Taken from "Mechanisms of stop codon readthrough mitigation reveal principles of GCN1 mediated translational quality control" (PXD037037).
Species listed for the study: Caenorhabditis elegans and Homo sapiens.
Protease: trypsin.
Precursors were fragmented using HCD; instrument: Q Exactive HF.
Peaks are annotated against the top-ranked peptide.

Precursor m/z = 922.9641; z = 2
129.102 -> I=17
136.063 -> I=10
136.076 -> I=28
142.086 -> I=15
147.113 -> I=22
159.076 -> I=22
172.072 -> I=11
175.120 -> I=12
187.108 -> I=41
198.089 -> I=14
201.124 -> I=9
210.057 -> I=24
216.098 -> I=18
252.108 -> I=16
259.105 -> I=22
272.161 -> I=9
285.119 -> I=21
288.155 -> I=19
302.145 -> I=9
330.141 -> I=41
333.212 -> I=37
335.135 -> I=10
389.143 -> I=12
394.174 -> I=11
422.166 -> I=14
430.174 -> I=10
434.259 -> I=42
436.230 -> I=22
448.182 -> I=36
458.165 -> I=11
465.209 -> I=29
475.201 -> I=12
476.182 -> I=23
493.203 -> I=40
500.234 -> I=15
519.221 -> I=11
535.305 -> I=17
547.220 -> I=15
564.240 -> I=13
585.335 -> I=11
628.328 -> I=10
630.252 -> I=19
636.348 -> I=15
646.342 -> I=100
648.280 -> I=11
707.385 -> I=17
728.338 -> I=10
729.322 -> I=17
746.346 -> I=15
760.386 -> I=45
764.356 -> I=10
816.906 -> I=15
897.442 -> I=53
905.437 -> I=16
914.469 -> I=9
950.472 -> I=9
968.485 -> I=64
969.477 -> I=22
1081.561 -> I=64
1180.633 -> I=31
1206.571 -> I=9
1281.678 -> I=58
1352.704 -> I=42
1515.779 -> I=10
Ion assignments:
- 147.113: y1 +K
- 333.212: y2 +K(cm)
- 434.259: y3 +T
- 646.342: y5 +PD
- 760.386: y6 +N
- 897.442: y7 +H
- 968.485: y8 +A
- 1081.561: y9 +I
- 1180.633: y10 +V
- 1281.678: y11 +T
- 1352.704: y12 +A
- 1515.779: y13 +Y
- 159.076: b2 +AS
- 216.098: b3 +G
- 330.141: b4 +N
- 493.203: b5 +Y
- 564.240: b6 +A
- 764.356: b8 +TV
- 129.102: y1-18
- 628.328: y5-18
- 950.472: y8-18
- 198.089: b3-18
- 476.182: b5-17
- 547.220: b6-17
- 746.346: b8-18
- 302.145: a4
- 465.209: a5
- 172.072: internal GN
- 201.124: internal TV
- 252.108: internal HN
- 259.105: internal SGN
- 272.161: internal ATV
- 288.155: internal TK(cm)
- 335.135: internal GNY
- 422.166: internal SGNY
- 436.230: internal IAHN
- 500.234: internal PDTK(cm)
- 136.076: imm. Y
Suggested sequence: ASGNYATVIAHNPDTK(cm)K [medium]